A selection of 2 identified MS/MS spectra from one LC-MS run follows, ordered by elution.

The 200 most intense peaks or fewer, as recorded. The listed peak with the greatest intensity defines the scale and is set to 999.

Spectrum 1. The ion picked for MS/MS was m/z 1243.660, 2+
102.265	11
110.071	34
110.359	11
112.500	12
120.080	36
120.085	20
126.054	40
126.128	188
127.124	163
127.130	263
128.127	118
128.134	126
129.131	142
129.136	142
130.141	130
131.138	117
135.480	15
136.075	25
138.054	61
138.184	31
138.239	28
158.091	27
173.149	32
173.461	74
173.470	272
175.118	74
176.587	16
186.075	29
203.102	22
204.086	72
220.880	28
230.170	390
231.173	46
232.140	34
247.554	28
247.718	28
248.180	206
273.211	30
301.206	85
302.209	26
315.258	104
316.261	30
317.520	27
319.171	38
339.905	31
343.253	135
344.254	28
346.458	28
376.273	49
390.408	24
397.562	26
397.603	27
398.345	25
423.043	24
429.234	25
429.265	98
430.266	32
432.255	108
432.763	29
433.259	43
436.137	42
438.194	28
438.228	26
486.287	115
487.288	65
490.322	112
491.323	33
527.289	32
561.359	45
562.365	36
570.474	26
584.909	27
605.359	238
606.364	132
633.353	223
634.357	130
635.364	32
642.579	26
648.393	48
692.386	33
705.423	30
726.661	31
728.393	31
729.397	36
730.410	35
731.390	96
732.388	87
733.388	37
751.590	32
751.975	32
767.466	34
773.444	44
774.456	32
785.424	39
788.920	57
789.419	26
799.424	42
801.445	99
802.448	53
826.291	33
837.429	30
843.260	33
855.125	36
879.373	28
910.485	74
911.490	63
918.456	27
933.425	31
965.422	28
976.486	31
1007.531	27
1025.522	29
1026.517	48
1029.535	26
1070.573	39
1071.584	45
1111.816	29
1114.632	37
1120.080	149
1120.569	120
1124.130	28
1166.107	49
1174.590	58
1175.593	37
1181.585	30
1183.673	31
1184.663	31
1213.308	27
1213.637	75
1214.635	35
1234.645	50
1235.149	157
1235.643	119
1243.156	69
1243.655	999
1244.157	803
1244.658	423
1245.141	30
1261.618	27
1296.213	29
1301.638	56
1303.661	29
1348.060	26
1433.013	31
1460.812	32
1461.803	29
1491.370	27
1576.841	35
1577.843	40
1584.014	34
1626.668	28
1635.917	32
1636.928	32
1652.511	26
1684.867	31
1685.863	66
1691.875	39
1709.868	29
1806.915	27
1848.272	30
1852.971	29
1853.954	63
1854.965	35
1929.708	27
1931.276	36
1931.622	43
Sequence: (tmt)-AQGFPAPTAIQAQGWPMALSGR as its M+2 isotope (prob. 0.99)
Matched peaks:
120.080 immonium F
126.128 tag reporter
127.124 tag reporter
127.130 tag reporter
128.127 tag reporter
128.134 tag reporter
129.131 tag reporter
129.136 tag reporter
130.141 tag reporter
131.138 tag reporter
158.091 y1-NH3
175.118 y1
230.170 tag ion
231.173 tag ion iso1
232.140 y2
273.211 a1
301.206 b1
302.209 b1 iso1
319.171 y3
429.265 b2
430.266 b2 iso1
432.255 y4
433.259 y4 iso1
486.287 b3
487.288 b3 iso1
605.359 a4
606.364 a4 iso1
633.353 b4
634.357 b4 iso1
635.364 b4 iso2
730.410 b5
731.390 y7
732.388 y7 iso1
733.388 y7 iso2
773.444 a6
801.445 b6
802.448 b6 iso1
1070.573 b9
1071.584 b9 iso1
1183.673 b10
1301.638 y12

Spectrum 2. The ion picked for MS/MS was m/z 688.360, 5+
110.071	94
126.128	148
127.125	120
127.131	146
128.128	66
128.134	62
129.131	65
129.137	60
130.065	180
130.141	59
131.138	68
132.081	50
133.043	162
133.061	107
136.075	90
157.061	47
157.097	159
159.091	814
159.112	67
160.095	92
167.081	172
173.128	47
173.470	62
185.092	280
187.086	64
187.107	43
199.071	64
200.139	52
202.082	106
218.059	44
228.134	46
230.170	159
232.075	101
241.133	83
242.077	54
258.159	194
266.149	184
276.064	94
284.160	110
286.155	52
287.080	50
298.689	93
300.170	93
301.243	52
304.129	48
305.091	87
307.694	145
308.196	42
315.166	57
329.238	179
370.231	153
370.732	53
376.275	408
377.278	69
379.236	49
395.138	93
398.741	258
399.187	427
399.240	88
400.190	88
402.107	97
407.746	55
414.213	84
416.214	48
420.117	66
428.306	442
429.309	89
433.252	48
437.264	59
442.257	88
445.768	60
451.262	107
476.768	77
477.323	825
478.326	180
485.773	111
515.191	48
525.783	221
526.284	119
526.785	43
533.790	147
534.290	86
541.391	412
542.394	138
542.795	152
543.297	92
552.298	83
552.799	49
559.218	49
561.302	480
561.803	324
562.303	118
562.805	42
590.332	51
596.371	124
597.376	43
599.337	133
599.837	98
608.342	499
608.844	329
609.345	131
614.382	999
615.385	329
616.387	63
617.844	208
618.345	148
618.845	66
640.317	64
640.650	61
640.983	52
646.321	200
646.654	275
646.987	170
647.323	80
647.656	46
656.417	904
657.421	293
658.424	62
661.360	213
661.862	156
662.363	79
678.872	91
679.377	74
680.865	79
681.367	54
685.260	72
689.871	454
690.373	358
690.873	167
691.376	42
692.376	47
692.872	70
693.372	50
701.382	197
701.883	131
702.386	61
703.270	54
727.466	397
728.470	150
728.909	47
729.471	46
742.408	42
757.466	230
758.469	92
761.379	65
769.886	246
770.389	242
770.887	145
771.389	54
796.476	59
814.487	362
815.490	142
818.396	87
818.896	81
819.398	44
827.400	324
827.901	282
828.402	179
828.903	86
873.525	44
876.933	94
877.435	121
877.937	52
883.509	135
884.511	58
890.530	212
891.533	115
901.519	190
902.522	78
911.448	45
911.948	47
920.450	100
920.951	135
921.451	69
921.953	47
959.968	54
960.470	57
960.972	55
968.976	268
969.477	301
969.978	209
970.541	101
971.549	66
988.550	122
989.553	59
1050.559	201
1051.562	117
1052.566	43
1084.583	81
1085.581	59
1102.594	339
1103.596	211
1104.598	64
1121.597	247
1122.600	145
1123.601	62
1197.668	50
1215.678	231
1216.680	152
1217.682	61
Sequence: (tmt)-VVLDTGSSNLWVPSVDC(cam)GSIAC(cam)YLHTK(tmt) as its M+1 isotope (prob. 0.99)
Matched peaks:
110.071 immonium H
126.128 tag reporter
127.125 tag reporter
127.131 tag reporter
128.128 tag reporter
128.134 tag reporter
129.131 tag reporter
129.137 tag reporter
130.141 tag reporter
131.138 tag reporter
133.043 immonium C(cam)
136.075 immonium Y
157.097 PS-CO internal
159.091 immonium W
159.112 SV-CO internal
160.095 immonium W iso1
167.081 PS-H2O internal
185.092 PS internal
187.107 SV internal
200.139 NL-CO internal
202.082 SN internal
218.059 C(cam)G internal
228.134 NL internal
230.170 tag ion
232.075 AC(cam) internal
258.159 WV-CO internal
266.149 VPS-H2O internal
276.064 DC(cam) internal
284.160 VPS internal
286.155 WV internal
287.080 C(cam)GS-H2O internal
298.689 y3-H2O++
300.170 LW internal
301.243 a1
305.091 C(cam)GS internal
307.694 y3++
308.196 y3++ iso1
315.166 SNL internal
329.238 b1
376.275 y1
377.278 y1 iso1
395.138 AC(cam)Y internal
399.187 PSVD internal
399.240 LWV internal
400.190 PSVD internal iso1
414.213 NLW internal
420.117 DC(cam)GS internal
428.306 b2
429.309 b2 iso1
445.768 y5++
477.323 y2
478.326 y2 iso1
525.783 y6++
526.284 y6++ iso1
526.785 y6++ iso2
541.391 b3
542.394 b3 iso1
552.298 y7-H2O++
552.799 y7-H2O++ iso1
559.218 PSVDC(cam) internal
561.302 y7++
561.803 y7++ iso1
562.303 y7++ iso2
562.805 y7++ iso3
596.371 y3-H2O
597.376 y3-H2O iso1
614.382 y3
615.385 y3 iso1
616.387 y3 iso2
617.844 y8++
618.345 y8++ iso1
618.845 y8++ iso2
646.321 y15+++
646.654 y15+++ iso1
646.987 y15+++ iso2
647.323 y15+++ iso3
656.417 b4
657.421 b4 iso1
658.424 b4 iso2
661.360 y9++
661.862 y9++ iso1
662.363 y9++ iso2
680.865 y10-H2O++
681.367 y10-H2O++ iso1
727.466 y4
728.470 y4 iso1
729.471 a5
757.466 b5
758.469 b5 iso1
761.379 y11-NH3++
769.886 y11++
770.389 y11++ iso1
770.887 y11++ iso2
771.389 y11++ iso3
796.476 b6-H2O
814.487 b6
815.490 b6 iso1
818.396 y12-H2O++
818.896 y12-H2O++ iso1
819.398 y12-H2O++ iso2
827.400 y12++
827.901 y12++ iso1
828.402 y12++ iso2
828.903 y12++ iso3
873.525 a7
876.933 y13++
877.435 y13++ iso1
877.937 y13++ iso2
883.509 b7-H2O
884.511 b7-H2O iso1
890.530 y5
891.533 y5 iso1
901.519 b7
902.522 b7 iso1
911.448 y14-H2O++
911.948 y14-H2O++ iso1
920.450 y14++
920.951 y14++ iso1
921.451 y14++ iso2
921.953 y14++ iso3
959.968 y15-H2O++
960.470 y15-H2O++ iso1
960.972 y15-H2O++ iso2
968.976 y15++
969.477 y15++ iso1
969.978 y15++ iso2
970.541 b8-H2O
971.549 b8-H2O iso1
988.550 b8
989.553 b8 iso1
1050.559 y6
1051.562 y6 iso1
1052.566 y6 iso2
1084.583 b9-H2O
1085.581 b9-H2O iso1
1102.594 b9
1103.596 b9 iso1
1104.598 b9 iso2
1121.597 y7
1122.600 y7 iso1
1123.601 y7 iso2
1197.668 b10-H2O
1215.678 b10
1216.680 b10 iso1
1217.682 b10 iso2

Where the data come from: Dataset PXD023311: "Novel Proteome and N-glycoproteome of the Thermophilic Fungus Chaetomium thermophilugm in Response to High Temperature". Organism: Thermochaetoides thermophila. Recorded for this sample: strain: CGMCC 3.17990; material: mycelium; medium: CCM medium; time: 3 days growth; temperature: 30, 50 and 55 °C mixed in one TMT set; fraction: 17. Digestion enzyme: trypsin. Fragmentation was carried out by HCD, with Q Exactive Plus as the instrument.